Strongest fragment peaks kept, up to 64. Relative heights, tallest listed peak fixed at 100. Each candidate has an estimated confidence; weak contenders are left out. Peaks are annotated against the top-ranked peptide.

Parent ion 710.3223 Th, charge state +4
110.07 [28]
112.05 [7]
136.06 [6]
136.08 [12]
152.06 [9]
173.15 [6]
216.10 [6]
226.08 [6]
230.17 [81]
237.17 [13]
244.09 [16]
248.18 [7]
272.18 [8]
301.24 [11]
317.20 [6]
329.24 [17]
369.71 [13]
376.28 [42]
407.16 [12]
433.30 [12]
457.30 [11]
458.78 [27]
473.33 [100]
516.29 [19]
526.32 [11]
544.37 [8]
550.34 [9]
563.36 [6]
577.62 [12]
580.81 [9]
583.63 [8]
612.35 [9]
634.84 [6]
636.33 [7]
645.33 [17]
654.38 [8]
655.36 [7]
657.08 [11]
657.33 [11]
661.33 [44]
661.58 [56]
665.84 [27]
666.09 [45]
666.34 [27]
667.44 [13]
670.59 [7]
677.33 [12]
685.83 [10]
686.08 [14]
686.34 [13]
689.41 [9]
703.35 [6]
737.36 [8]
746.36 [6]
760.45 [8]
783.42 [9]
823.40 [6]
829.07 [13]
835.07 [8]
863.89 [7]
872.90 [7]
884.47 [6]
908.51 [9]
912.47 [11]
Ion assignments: y1 +K[+229.1629] (376.28) | y2 +P (473.33) | y2++ (237.17) | y4 +SE (689.41) | y5 +A (760.45) | y6++ +R (458.78) | y7++ +D (516.29) | y8++ +E (580.81) | y9++ +E (645.33) | b1 +[+229.1629]-V (329.24) | b2 +Q (457.30) | y9-H2O++ (636.33) | y11-H3PO4++ (737.36) | b3-H3PO4 (526.32) | b4-H3PO4 (654.38) | b5-H3PO4 (783.42) | b6-H3PO4 (912.47) | a1 (301.24) | parent-H3PO4++++ (685.83) | cleaved tag (230.17) | parent-H3PO4++++ isotope (686.08) | parent-H3PO4++++ 2nd isotope (686.34)
Proposed sequence: [+229.1629]-VQS[+79.9663]QEETRS[+79.9663]DEEDRASEPK[+229.1629]
Match confidence: 55%
Other possibilities: [+229.1629]-VQS[+79.9663]QEET[+79.9663]RSDEEDRASEPK[+229.1629] 40%
The doubt is over which residue is modified.
Protein: Zinc finger CCCH domain-containing protein 18 (Zc3h18, Q0P678) | Residues: 56-74 | Species: Mus musculus | Observed mass: 2837.260 Da

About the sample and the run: Organism: Mus musculus. Recorded for this sample: strain: C57BL/6J; material: pancreatic islets.